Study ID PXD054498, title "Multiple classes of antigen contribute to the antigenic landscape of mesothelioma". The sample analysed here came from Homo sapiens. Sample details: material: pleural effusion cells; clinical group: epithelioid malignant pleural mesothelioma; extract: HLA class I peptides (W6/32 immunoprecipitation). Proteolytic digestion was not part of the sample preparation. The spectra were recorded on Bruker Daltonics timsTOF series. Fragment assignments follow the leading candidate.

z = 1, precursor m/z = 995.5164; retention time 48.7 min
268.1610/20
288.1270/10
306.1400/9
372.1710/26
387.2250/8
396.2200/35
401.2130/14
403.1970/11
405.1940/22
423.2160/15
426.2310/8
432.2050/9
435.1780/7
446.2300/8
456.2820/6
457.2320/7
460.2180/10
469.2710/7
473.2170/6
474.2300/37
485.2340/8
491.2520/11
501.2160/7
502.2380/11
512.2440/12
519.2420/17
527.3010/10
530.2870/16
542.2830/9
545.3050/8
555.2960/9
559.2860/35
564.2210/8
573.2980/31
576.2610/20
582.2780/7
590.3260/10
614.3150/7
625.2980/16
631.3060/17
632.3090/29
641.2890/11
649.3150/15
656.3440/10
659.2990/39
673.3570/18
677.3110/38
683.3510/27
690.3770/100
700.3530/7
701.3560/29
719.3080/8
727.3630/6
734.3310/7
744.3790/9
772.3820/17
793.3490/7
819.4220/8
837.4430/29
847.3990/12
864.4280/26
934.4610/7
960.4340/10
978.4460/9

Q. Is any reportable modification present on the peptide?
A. Modifications to report: none.

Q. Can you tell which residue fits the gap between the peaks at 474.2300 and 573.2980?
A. A gap of 99.0680 fits valine (V), residue mass 99.0684.

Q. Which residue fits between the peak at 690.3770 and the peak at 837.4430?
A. They sit 147.0660 apart, and that matches phenylalanine (F) (residue mass 147.0684).

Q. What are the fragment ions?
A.
ion	m/z
y3 +QYL	423.2160
y6 +PAV	690.3770
y7 +F	837.4430
b3 +SAF	306.1400
b4 +P	403.1970
b5 +A	474.2300
b6 +V	573.2980
b7 +Q	701.3560
y6-NH3	673.3570
b7-H2O	683.3510
b8-NH3	847.3990
a5	446.2300
a6	545.3050
int(PAV)	268.1610
int(PAVQ)	396.2200
int(PAVQY)	559.2860

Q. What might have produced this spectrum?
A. SAFPAVQYL
P(correct): 99%
Looks chimeric with: EEIFGTIGM (1+), giving b3 372.1710, b4 519.2420, b5 576.2610, y6 625.2980, b6 677.3110